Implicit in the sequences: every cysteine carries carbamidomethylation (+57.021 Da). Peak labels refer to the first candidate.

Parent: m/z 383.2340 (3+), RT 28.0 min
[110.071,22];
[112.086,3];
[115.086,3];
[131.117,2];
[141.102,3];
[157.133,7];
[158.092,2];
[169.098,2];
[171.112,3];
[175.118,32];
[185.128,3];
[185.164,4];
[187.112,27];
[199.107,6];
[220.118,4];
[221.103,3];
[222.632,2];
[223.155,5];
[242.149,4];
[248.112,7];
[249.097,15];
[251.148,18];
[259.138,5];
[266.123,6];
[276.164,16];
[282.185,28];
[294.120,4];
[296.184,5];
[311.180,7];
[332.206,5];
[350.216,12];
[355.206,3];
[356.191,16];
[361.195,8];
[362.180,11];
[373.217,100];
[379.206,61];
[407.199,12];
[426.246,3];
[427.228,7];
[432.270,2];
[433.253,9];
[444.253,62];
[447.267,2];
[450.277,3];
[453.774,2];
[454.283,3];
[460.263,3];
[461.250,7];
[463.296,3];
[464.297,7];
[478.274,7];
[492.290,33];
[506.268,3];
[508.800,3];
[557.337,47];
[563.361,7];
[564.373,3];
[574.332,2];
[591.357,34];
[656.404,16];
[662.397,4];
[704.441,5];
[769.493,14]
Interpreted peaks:
| m/z | ion |
|---|---|
| 175.12 | y(1) +R |
| 276.16 | y(2) +T |
| 373.22 | y(3) +P |
| 187.11 | y(3) 2+ |
| 444.25 | y(4) +A |
| 222.63 | y(4) 2+ |
| 557.34 | y(5) +I |
| 656.40 | y(6) +V |
| 769.49 | y(7) +L |
| 453.77 | y(8) 2+ +H |
| 242.15 | b(2) +IQ |
| 379.21 | b(3) +H |
| 492.29 | b(4) +L |
| 591.36 | b(5) +V |
| 296.18 | b(5) 2+ |
| 704.44 | b(6) +I |
| 158.09 | y(1)-NH3 |
| 259.14 | y(2)-NH3 |
| 355.21 | y(3)-H2O |
| 356.19 | y(3)-NH3 |
| 426.25 | y(4)-H2O |
| 427.23 | y(4)-NH3 |
| 508.80 | y(9)-H2O 2+ |
| 361.20 | b(3)-H2O |
| 362.18 | b(3)-NH3 |
| 574.33 | b(5)-NH3 |
| 464.30 | a(4) |
| 563.36 | a(5) |
| 141.10 | int(AP-CO) |
| 157.13 | int(IA-CO) |
| 169.10 | int(AP) |
| 171.11 | int(PT-CO) |
| 185.13 | int(IA) |
| 199.11 | int(PT) |
| 223.16 | int(HL-CO) |
| 251.15 | int(HL) |
| 266.12 | int(QH) |
| 350.22 | int(HLV) |
| 478.27 | int(QHLV) |
| 110.07 | Imm-H |
| 112.09 | Imm-R-NH3 |
Candidates, best first:
#1 IQHLVIAPTR (near certain, 99%)
Mods: none
Formula: C52H90N16O13
Monoisotopic mass: 1146.6873 Da
Error: -6.2 ppm
Explained intensity: 82%
Measured neutral mass: 1146.680 Da
Residues whose order the peaks leave open: I1-Q2

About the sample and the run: The peptides come from proteins digested with trypsin. Run on Orbitrap Exploris 480, fragmented with HCD.